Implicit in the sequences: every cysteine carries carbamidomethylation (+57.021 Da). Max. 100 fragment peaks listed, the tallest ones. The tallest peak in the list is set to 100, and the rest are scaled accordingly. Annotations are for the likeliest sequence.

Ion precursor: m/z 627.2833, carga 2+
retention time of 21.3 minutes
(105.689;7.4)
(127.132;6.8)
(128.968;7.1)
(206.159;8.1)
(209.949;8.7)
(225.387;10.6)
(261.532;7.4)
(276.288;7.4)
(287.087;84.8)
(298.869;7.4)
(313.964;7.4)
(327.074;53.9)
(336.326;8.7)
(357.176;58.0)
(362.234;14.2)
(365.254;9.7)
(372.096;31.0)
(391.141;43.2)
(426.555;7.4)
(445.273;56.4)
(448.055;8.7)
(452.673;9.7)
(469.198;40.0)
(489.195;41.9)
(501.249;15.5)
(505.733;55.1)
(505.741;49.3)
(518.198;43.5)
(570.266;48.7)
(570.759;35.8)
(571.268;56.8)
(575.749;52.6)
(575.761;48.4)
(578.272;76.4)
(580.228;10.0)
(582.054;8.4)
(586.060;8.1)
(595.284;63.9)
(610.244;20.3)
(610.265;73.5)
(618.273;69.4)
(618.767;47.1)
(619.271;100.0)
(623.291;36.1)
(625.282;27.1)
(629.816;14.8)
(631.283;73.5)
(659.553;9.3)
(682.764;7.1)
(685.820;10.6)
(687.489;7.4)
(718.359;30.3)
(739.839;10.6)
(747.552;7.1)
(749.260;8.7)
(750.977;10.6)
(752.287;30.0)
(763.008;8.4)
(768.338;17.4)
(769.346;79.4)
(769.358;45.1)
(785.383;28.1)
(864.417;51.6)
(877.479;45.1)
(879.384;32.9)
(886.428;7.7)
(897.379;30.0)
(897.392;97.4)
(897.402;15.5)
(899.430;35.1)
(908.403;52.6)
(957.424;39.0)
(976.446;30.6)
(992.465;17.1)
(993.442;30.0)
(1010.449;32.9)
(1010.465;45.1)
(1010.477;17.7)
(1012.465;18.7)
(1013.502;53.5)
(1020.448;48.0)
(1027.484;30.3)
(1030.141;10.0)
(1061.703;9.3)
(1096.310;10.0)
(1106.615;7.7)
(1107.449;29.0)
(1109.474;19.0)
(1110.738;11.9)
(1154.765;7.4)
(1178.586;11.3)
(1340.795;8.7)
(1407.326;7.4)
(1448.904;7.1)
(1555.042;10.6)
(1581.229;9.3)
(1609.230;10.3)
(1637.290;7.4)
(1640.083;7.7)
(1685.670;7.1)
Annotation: 518.198 y3 +QY(+79.97)K, 631.283 y4 +L, 768.338 y5 +H, 897.392 y6 +E, 1010.465 y7 +L, 505.741 y7++, 570.266 y8++ +E, 357.176 b3 +NEL, 864.417 b7, 1107.449 b8 +Y(+79.97), 879.384 y6-H2O, 992.465 y7-H2O, 993.442 y7-NH3, 469.198 b4-NH3, 718.359 b6-H2O, 618.273 prec-H2O++, 618.767 prec-NH3++
Proposed peptide: NELEHLQY(+79.97)K
ID confidence: very strong, 99%
Close rivals: -
PTMs: phosphorylation on Y8
Chemical formula: C52H81N14O20P
Monoisotopic mass: 1252.5489 Da
Matched intensity: 28%
Backbone bonds with an ion: 8 of 8
Measured neutral mass: 1252.552 Da
Stretches of unproven order: none

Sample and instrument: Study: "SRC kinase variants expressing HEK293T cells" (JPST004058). The sample analysed here came from Homo sapiens. Sample details: strain: HEK293T; material: cell lysate; extract: TiO2 phosphopeptide enrichment. The sample was digested using trypsin.